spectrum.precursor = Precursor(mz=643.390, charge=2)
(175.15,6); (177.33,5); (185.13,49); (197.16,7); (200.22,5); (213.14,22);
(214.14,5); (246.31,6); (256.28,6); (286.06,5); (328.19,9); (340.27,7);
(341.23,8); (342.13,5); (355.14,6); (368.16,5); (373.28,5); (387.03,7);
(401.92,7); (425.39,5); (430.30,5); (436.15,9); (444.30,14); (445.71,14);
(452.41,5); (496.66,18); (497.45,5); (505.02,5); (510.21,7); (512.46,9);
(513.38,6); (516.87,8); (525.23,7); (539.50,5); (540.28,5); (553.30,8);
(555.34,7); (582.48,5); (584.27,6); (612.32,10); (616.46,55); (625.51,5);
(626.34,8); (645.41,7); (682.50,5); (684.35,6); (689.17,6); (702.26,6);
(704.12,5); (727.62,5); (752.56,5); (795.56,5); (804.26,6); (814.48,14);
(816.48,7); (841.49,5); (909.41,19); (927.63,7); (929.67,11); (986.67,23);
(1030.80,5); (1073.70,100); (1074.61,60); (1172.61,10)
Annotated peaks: 1073.70 [y11], 1074.61 [y11 isotope], 185.13 [a2], 986.67 [y10], 213.14 [b2], 814.48 [y8], 444.30 [y4], 929.67 [y9], 1172.61 [y12], 626.34 [y6-H2O], 373.28 [y3]
Peptide call: LVSGDGITVALLK
Conf.: confident
Molecular formula: C58H104N14O18
Calculated mass: 1284.7653 Da
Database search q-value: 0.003
Measured neutral mass: 1284.765 Da

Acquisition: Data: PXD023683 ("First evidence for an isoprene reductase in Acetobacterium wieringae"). Sample details: organism: enrichment culture (Acetobacterium wieringae and Comamonas sp.); material: cells; medium: H2/bicarbonate minimal medium; treatment: no isoprene; time: 10 days. Peptides were produced with trypsin as the protease. Peptides were fragmented with HCD and the spectra were recorded on Orbitrap Fusion Lumos. Fragment tolerance: 0.5 m/z.